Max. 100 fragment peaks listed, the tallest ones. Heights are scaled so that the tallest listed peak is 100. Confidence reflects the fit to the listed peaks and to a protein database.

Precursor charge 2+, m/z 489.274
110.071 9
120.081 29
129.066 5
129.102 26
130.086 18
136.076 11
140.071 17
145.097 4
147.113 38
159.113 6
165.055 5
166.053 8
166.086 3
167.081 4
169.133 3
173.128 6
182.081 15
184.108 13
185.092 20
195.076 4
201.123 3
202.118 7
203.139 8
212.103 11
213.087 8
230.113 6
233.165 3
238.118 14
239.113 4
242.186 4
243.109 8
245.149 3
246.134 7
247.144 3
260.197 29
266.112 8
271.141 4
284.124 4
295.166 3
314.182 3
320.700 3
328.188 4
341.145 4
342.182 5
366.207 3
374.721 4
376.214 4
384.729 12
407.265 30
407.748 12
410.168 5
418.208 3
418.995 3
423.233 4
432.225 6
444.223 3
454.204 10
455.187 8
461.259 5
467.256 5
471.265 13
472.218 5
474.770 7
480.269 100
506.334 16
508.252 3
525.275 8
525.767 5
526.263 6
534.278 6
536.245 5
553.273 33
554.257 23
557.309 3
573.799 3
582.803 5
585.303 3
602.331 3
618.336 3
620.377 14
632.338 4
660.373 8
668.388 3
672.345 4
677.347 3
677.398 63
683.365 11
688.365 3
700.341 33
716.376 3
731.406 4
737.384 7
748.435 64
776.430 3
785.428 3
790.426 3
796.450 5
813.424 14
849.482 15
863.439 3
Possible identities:
1) QTAGNVFLK, 0.99
Mods: none
Chemical formula: C44H72N12O13
Theoretical neutral mass: 976.5342 Da
Share of listed intensity explained: 63%
Bond coverage: 8 of 8
Protein match: Ubiquitin-fold modifier 1 (UFM1, P61960)
Observed mass: 976.533 Da
Residues whose order the peaks leave open: none
Identified fragments: immonium F 120.081 | internal AG 129.066 | y1-H2O 129.102 | y1-NH3 130.086 | y1 147.113 | a2 202.118 | b2-H2O 212.103 | b2-NH3 213.087 | b2 230.113 | y2-H2O 242.186 | internal AGN 243.109 | internal VF 247.144 | y2 260.197 | internal GNV 271.141 | b3-NH3 284.124 | b4-NH3 341.145 | y7-NH3++ 366.207 | y7++ 374.721 | y3 407.265 | internal GNVF 418.208 | a5 444.223 | b5-H2O 454.204 | b5-NH3 455.187 | b5 472.218 | p-H2O++ 480.269 | y4 506.334 | b6-H2O 553.273 | b6-NH3 554.257 | y5 620.377 | y6-NH3 660.373 | y6 677.398 | b7-H2O 700.341 | y7-NH3 731.406 | y7 748.435 | b8-H2O 813.424 | y8 849.482

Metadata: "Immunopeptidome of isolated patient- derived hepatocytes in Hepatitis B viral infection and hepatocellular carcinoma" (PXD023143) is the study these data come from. Biological source: Homo sapiens. The sample: extract: HLA-I bound peptides (immunoprecipitation). A protease was not used on the sample before the peptides were measured. MS instrument: Orbitrap Fusion Lumos | fragmentation: HCD.